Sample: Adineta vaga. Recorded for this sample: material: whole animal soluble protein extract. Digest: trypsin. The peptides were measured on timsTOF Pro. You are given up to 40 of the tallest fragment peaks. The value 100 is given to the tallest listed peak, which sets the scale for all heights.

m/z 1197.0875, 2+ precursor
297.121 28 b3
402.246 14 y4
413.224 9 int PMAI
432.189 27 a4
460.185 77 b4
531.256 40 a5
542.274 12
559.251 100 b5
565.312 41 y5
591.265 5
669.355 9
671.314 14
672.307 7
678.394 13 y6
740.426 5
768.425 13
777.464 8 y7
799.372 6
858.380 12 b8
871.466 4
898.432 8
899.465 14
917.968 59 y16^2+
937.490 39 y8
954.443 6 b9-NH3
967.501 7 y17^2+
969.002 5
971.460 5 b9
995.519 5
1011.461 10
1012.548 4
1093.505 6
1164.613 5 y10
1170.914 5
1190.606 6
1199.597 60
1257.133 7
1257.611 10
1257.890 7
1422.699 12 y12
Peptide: [-17.0265]-QGQYVPMAIEEQVC[+57.0215]VIYAGVR
ID confidence: 99%
Modified residues: cyclisation to pyroglutamate on the N-terminus and carbamidomethylation on C14 | Molecular formula: C106H165N27O32S2 | Monoisotopic mass: 2392.1555 Da | Error: +2.1 ppm | Intensity explained: 69% | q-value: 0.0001